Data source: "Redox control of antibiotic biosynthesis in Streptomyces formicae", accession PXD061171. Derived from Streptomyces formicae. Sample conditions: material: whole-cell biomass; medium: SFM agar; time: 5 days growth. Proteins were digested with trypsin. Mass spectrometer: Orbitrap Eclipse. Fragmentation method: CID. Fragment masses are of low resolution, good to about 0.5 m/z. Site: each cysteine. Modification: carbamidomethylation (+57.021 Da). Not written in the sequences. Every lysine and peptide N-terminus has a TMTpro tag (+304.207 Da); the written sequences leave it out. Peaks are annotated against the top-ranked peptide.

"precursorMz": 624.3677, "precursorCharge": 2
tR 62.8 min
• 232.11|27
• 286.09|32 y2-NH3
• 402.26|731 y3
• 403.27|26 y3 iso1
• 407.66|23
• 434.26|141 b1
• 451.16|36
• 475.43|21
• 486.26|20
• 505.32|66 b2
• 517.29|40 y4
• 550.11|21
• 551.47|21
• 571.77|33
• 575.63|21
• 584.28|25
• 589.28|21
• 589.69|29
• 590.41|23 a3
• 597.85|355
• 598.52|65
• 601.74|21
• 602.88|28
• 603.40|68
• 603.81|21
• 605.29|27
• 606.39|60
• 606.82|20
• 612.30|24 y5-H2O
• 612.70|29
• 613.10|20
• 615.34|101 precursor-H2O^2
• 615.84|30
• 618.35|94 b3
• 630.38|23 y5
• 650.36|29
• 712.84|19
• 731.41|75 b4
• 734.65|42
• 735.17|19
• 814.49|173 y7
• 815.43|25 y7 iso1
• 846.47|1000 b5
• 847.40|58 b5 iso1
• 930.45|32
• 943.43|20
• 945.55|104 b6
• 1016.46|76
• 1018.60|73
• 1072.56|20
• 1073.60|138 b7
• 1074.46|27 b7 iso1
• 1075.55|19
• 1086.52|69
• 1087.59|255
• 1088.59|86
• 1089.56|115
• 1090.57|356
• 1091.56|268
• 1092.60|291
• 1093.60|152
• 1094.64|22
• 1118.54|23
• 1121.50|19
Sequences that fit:
* EALLDVQR [firm]
Error: +0.2 ppm
Share of listed intensity explained: 49%
Cleavages seen: 7 of 7
Protein match: Branched-chain-amino-acid aminotransferase (KY5_5691, A0A291QG77)
Residues: 342-349
Taxon: Streptomyces formicae